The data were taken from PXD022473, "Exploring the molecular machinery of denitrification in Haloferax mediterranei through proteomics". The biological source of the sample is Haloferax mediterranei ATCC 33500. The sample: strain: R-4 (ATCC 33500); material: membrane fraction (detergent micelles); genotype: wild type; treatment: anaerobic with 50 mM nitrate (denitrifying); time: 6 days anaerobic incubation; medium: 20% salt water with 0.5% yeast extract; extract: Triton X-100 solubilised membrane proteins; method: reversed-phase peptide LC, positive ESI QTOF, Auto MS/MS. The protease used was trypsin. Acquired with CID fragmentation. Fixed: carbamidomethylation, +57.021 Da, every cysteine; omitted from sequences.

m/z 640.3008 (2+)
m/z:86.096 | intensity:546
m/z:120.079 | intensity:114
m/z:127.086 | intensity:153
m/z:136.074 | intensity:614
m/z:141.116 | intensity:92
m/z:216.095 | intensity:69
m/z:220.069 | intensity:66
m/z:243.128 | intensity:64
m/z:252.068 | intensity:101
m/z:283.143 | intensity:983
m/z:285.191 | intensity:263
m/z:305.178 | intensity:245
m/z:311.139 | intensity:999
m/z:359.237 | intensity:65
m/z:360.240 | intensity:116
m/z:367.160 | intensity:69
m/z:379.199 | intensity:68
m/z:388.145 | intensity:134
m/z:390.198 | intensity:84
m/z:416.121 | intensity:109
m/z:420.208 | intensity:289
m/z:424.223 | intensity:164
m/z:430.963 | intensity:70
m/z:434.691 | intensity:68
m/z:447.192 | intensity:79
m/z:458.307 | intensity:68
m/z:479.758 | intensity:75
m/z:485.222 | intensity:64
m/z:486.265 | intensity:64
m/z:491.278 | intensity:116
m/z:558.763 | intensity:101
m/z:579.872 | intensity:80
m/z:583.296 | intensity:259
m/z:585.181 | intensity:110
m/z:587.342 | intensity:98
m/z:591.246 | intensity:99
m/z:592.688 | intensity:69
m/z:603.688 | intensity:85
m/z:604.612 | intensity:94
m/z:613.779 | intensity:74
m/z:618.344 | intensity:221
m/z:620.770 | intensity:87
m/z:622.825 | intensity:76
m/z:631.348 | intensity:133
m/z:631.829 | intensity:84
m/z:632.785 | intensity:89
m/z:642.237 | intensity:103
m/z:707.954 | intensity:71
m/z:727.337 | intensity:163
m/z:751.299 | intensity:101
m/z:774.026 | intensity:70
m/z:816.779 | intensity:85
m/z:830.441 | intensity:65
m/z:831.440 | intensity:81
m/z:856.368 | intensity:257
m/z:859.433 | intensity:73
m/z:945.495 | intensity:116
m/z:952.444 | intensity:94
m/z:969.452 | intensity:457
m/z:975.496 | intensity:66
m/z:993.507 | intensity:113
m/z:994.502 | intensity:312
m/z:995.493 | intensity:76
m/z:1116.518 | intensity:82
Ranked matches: {"YFLESGYN(deam)GTK": 0.99}
Theoretical neutral mass: 1278.5768 Da | Precursor mass error: +8.0 ppm | Cleavages seen: 5 of 10 | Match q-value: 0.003 | Neutral mass: 1278.587 Da
Annotated peaks: 311.14 b2, 283.14 a2, 136.07 immonium Y, 86.10 immonium L/I, 969.45 y9, 420.21 y4, 856.37 y8, 305.18 y3, 424.22 b3, 120.08 immonium F, 558.76 y10(2+), 1116.52 y10